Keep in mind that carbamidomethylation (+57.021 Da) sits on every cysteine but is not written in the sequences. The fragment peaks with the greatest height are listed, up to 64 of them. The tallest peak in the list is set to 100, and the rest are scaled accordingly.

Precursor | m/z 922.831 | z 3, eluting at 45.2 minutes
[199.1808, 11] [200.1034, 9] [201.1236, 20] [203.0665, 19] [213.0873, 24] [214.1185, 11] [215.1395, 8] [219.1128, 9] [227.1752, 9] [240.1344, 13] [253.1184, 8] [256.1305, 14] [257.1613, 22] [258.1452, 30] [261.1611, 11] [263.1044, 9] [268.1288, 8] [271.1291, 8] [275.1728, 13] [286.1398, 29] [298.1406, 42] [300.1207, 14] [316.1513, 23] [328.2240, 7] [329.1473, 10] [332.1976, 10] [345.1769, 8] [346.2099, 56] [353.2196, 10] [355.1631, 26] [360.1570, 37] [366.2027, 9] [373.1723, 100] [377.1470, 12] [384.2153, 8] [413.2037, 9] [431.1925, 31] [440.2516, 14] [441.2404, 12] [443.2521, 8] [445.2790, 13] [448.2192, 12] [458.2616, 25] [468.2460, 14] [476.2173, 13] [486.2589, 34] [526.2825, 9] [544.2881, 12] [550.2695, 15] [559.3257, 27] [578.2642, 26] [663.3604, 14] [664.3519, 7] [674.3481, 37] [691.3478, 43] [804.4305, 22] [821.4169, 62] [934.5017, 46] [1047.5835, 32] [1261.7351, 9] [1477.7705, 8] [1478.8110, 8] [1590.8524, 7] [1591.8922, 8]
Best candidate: DSLGLPDFAFLLTDTLLIFDNVAQK (99%)
Modified residues: none
From protein: Anthranilate synthase component 1 (trpE, A0A0K2GCN8)
Position in protein: 146-170
Marked peaks:
199.1808 → internal LL-CO
200.1034 → internal AQ
201.1236 → internal SL
203.0665 → b2
213.0873 → internal PD
214.1185 → internal NV
215.1395 → internal LT
219.1128 → internal FA
227.1752 → internal LL
257.1613 → y2-H2O
258.1452 → y2-NH3
261.1611 → internal FL
263.1044 → internal DF
275.1728 → y2
298.1406 → b3-H2O
316.1513 → b3
328.2240 → internal LLT
329.1473 → internal DNV
332.1976 → internal AFL
345.1769 → a4
346.2099 → y3
355.1631 → b4-H2O
360.1570 → internal PDF
373.1723 → b4
377.1470 → internal FDN
431.1925 → internal PDFA
443.2521 → internal LLTD
445.2790 → y4
458.2616 → a5
468.2460 → b5-H2O
476.2173 → internal FDNV
486.2589 → b5
559.3257 → y5
578.2642 → internal PDFAF
674.3481 → y6
691.3478 → internal PDFAFL
821.4169 → y7
934.5017 → y8
1047.5835 → y9

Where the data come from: Sample species: Nitrospira moscoviensis. The sample: strain: M-1; genome: NZ_CP011801.1; material: cells; medium: NOB mineral salts medium with nitrite; setting: membrane bioreactor, steady state; extract: membrane protein fraction (DDM solubilised). Protease: trypsin. The instrument in this experiment was Q Exactive.